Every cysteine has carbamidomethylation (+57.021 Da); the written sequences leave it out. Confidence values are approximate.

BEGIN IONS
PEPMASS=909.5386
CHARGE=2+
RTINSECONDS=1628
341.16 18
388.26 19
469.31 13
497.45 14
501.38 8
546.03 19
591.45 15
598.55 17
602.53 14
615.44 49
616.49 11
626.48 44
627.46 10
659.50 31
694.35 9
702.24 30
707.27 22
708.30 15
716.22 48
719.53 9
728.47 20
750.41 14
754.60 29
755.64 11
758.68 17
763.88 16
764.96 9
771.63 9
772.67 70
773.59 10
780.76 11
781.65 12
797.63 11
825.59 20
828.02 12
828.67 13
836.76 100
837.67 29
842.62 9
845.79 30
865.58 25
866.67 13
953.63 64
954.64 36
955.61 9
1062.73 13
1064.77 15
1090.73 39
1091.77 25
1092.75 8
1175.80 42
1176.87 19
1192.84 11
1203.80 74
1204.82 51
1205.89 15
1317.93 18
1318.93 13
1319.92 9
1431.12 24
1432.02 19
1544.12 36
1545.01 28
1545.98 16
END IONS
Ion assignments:
388.26,y3
501.38,y4
615.44,y5
728.47,y6
865.58,y7
1064.77,y9
1192.84,y10
497.45,b4
626.48,b5
754.60,b6
825.59,b7
953.63,b8
1090.73,b9
546.03,b9 2+
1203.80,b10
602.53,b10 2+
1317.93,b11
659.50,b11 2+
716.22,b12 2+
1544.12,b13
772.67,b13 2+
836.76,b14 2+
797.63,a7
1062.73,a9
616.49,y5 M+1
627.46,b5 M+1
755.64,b6 M+1
866.67,y7 M+1
954.64,b8 M+1
1091.77,b9 M+1
1204.82,b10 M+1
1318.93,b11 M+1
1545.01,b13 M+1
Sequences that fit:
#1 RKVIEQAQHINLLQK	confident, 99%
Mods: none
Explained intensity: 67%
Bonds covered: 11 of 14
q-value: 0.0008

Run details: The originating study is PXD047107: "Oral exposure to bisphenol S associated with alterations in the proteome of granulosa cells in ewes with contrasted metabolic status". The sample comes from Ovis aries. Digest: trypsin. Mass spectrometer: LTQ Orbitrap Velos. Fragments were measured at unit resolution, so match them within 0.5 m/z.